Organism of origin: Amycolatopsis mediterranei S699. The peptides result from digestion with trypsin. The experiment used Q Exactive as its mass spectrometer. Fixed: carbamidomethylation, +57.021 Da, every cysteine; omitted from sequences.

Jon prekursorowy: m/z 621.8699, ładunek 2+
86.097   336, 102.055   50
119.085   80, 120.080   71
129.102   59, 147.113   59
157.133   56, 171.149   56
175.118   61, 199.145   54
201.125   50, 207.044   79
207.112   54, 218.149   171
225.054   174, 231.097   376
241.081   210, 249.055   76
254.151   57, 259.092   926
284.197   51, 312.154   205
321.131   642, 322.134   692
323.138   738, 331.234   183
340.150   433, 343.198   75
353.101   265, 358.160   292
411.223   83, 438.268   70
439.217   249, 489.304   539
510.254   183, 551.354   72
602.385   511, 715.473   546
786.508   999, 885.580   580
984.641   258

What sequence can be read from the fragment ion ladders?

In neutral form, the 2+ precursor at m/z 621.8699 has a mass of 1241.725 Da.

y ions: C-terminus first, starting mass water plus a proton (19.018):
y1 147.113: +128.095 = K
y2 218.149: +71.036 = A
y3 331.234: +113.085 = L/I
y5 489.304: +158.070 = perhaps A + S, or G + T (order unknown)
y6 602.385: +113.081 = L/I
y7 715.473: +113.088 = L/I
y8 786.508: +71.035 = A
y9 885.580: +99.072 = V
y10 984.641: +99.061 = V
Interval from the last y ion to the full peptide (MH+): 258.09 = tentatively E + E

b-ion ladder, read starting at the N-terminus, from a single proton (1.007):
b2 259.092: +258.085 = tentatively E + E
b3 358.160: +99.068 = V

Combined: <258.085>VVALL<158.070>LAK. These steps give only the mass of each gap. L stands for leucine or isoleucine, which have the same mass.

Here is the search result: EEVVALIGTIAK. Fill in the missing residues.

258.085: EE, 258.085 by calculation
158.070: GT, 158.069 by calculation
Its calculated mass is 1241.723 Da, and the precursor gives 1241.725.

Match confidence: high
Fragment ions: 786.508 [y8], 259.092 [b2], 885.580 [y9], 715.473 [y7], 489.304 [y5], 602.385 [y6], 340.150 [b3-H2O], 231.097 [a2], 86.097 [imm. L/I], 358.160 [b3], 984.641 [y10], 439.217 [b4-H2O], 241.081 [b2-H2O], 331.234 [y3], 510.254 [b5-H2O], 218.149 [y2], 343.198 [internal GTIA], 147.113 [y1], 129.102 [y1-H2O], 171.149 [internal VV-CO], 199.145 [internal VV], 284.197 [internal VAL], 201.125 [y2-NH3], 102.055 [a1]